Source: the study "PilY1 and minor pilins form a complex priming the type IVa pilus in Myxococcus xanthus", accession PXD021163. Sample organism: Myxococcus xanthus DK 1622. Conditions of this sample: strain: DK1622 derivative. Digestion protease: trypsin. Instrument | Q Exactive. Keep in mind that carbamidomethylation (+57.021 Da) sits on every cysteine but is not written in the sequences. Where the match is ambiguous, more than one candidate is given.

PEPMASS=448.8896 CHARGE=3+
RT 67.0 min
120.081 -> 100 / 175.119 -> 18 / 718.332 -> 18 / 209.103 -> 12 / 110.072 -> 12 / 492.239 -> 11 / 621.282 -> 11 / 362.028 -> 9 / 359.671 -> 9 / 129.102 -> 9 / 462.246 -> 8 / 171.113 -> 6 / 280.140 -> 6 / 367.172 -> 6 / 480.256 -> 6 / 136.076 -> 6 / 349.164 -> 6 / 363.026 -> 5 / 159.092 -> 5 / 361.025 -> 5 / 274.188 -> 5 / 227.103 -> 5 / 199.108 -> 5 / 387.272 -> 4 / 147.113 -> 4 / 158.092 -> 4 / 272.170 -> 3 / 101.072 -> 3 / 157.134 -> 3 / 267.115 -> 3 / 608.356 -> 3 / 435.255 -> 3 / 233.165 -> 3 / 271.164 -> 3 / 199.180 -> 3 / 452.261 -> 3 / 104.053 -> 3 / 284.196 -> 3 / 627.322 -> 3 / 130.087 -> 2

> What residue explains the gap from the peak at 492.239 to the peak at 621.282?
The residue mass of glutamate (E) is 129.043, which matches the gap of 129.043.

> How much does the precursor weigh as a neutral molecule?
With 1.00728 as the proton mass, (m/z − 1.00728) × 3 = 1343.647 Da.

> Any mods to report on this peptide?
The answer is no.

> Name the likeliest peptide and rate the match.
#1 AHASLFPEMWR	confident

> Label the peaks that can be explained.
104.053 = immonium M | 110.072 = immonium H | 120.081 = immonium F | 158.092 = y1-NH3 | 159.092 = immonium W | 175.119 = y1 | 199.108 = PE-CO internal | 209.103 = b2 | 227.103 = PE internal | 280.140 = b3 | 349.164 = b4-H2O | 359.671 = y5++ | 367.172 = b4 | 452.261 = a5 | 462.246 = b5-H2O | 480.256 = b5 | 492.239 = y3 | 621.282 = y4 | 627.322 = b6 | 718.332 = y5